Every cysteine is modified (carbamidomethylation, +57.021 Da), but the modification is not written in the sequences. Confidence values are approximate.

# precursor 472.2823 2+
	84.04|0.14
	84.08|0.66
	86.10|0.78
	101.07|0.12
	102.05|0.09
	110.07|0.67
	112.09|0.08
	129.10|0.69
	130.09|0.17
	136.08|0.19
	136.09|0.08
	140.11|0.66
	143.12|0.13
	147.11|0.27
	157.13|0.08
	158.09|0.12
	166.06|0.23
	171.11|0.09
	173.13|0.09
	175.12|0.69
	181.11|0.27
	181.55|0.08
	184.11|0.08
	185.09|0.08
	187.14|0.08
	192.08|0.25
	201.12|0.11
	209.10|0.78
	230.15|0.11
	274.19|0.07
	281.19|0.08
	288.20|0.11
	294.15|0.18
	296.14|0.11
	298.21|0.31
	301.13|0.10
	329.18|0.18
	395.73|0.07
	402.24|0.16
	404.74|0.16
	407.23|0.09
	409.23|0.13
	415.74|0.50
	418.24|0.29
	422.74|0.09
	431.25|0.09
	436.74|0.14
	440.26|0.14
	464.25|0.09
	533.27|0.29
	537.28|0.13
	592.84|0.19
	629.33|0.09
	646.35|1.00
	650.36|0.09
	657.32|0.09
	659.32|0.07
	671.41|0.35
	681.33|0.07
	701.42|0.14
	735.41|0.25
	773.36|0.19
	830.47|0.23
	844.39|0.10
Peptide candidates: {"LK[Propionyl]LDKDR": "90%"}
Mods: propionylation on K2 | Precursor mass error: +0.2 ppm | Cleavages seen: 5 of 6 | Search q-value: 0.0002 | Observed mass: 942.550 Da
Assignments:
175.12	y1
418.24	y3
533.27	y4
646.35	y5
830.47	y6
415.74	y6(2+)
298.21	b2
158.09	y1-17
629.33	y5-17
281.19	b2-17
84.08	imm(K-17)
86.10	imm(L/I)
112.09	imm(R-17)

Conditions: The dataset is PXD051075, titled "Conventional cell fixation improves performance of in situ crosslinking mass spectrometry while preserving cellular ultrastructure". Species listed for the study: Escherichia coli and Homo sapiens. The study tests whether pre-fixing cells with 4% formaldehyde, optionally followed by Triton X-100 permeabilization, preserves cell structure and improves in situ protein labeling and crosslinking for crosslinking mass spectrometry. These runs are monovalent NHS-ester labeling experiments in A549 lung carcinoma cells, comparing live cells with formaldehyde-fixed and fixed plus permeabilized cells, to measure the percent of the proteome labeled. Live, formaldehyde-fixed or fixed+permeabilized A549 cells labeled with 1 mM NHS ester for 30 min, Tris-quenched, formaldehyde reversed by boiling, SP3 cleanup, trypsin digest, C18 ZipTip; nanoLC C18 50 cm, Orbitrap Eclipse DDA stepped HCD. The sample: strain: A549; material: cells; treatment: 4% formaldehyde fixation; dose: 1 mM labeling reagent; time: 30 min labeling; medium: Ham's F-12K with 10% FBS. Protein cleavage by trypsin. Spectra were acquired by HCD fragmentation; the instrument was Orbitrap Eclipse.